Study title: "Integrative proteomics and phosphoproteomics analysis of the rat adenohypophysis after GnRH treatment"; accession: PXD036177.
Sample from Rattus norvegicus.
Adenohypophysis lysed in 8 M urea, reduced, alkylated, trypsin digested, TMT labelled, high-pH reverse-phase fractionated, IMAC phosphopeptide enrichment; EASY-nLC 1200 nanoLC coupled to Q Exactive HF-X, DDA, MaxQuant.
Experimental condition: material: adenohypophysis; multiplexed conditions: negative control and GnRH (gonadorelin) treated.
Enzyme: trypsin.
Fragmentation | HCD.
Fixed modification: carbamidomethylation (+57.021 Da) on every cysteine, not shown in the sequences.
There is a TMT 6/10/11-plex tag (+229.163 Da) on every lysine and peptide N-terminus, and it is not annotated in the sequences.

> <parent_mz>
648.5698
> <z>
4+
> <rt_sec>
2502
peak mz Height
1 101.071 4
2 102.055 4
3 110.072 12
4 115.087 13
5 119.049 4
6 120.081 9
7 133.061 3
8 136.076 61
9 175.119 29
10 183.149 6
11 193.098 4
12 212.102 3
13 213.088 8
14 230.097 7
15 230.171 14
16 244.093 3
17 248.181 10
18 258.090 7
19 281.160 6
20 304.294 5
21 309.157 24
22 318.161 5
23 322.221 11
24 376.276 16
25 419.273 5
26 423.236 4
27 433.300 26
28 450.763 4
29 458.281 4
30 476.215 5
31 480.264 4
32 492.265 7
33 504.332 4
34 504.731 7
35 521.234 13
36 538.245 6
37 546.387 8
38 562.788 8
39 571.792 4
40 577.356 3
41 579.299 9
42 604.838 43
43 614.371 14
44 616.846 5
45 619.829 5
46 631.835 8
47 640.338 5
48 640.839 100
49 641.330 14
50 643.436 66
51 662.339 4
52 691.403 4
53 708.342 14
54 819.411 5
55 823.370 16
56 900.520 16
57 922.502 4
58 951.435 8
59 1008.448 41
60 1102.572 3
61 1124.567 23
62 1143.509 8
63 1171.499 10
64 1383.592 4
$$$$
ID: DFSEDQGYPDPPNPCPLGK - near certain, 99%
Chemical formula: C109[13C]8H173N25[15N]2O37S
Calculated monoisotopic mass: 2590.2415 Da
Mass error: +3.3 ppm
Intensity explained: 55%
Cleavages seen: 12 of 18
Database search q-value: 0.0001
Protein match: Neuroendocrine protein 7B2 (Scg5, P27682)
Precursor neutral mass: 2590.250 Da
Fragment assignments:
* 643.436 = y4
* 136.076 = immonium Y
* 604.838 = y9++
* 1008.448 = b7
* 433.300 = y2
* 309.157 = int(PPN)
* 823.370 = b5
* 376.276 = y1
* 900.520 = y6
* 708.342 = b4
* 230.171 = cleaved tag
* 521.234 = int(PDPPN)
* 322.221 = y4++
* 579.299 = b3
* 120.081 = immonium F
* 951.435 = b6
* 546.387 = y3
* 213.088 = int(PD)
* 258.090 = int(PC)
* 492.265 = b2
* 230.097 = int(PC-CO)
* 101.071 = immonium Q
* 450.763 = y6++
* 102.055 = immonium E
* 1383.592 = b10
* 212.102 = int(PN)
* 244.093 = int(DQ)